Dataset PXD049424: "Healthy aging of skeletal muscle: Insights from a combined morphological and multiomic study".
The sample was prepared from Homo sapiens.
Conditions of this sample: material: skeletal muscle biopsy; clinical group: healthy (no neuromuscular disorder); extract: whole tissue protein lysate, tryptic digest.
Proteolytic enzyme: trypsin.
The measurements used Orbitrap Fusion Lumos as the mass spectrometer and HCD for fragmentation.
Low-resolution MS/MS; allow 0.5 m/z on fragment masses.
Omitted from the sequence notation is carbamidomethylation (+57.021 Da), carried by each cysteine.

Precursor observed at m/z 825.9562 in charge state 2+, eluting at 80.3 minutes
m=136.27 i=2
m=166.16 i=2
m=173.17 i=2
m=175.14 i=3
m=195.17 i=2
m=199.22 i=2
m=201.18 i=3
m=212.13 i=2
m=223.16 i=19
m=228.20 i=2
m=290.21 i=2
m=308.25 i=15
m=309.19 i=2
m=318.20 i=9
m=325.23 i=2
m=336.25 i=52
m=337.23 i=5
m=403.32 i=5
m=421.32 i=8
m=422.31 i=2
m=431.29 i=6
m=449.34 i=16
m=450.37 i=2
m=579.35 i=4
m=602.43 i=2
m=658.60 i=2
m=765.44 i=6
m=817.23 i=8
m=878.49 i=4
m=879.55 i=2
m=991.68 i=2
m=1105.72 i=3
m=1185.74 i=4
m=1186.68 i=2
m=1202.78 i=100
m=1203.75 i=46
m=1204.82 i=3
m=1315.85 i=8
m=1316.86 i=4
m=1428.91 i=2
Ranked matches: {"(fo)-HGLIPNLLGEGIYAR": "fairly high"}
Molecular formula: C75H119N21O21 | Theoretical neutral mass: 1649.8889 Da | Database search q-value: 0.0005 | Protein: Glycogen debranching enzyme (AGL, P35573) | Residues: 1133-1147 | Species: Homo sapiens
Annotated peaks: b1 (166.16), y1 (175.14), a2 (195.17), b2 (223.16), y2-H2O (228.20), a3 (308.25), b3-H2O (318.20), b3 (336.25), a4 (421.32), b4-H2O (431.29), b4 (449.34), b4 13C (450.37), y5 (579.35), y7 (765.44), parent-H2O 2+ (817.23), y8 (878.49), y8 13C (879.55), y9 (991.68), y10 (1105.72), y11-NH3 (1185.74), y11-NH3 13C (1186.68), y11 (1202.78), y11 13C (1203.75), y12 (1315.85), y12 13C (1316.86), y13 (1428.91)